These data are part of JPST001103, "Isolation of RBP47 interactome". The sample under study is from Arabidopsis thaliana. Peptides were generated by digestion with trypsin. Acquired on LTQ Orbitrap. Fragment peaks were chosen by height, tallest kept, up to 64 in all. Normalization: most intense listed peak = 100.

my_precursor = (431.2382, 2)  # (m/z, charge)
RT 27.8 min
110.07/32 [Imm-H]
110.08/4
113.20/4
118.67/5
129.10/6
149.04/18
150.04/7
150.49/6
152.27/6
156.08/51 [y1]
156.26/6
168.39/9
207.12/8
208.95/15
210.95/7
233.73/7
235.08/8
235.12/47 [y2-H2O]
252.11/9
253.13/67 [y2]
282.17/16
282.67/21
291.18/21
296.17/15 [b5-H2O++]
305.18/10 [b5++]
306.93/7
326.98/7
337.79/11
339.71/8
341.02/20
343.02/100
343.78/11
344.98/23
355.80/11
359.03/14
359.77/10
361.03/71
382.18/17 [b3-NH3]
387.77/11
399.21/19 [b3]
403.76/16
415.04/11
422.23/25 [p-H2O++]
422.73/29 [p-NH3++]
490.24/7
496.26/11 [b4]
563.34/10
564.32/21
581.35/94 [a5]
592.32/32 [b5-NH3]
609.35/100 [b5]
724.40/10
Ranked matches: {"QNRPIPH": 0.90}
Precursor error: +0.2 ppm
Bonds covered: 4 of 6
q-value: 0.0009
Measured neutral mass: 860.462 Da
Order taken from the database: Q1-R3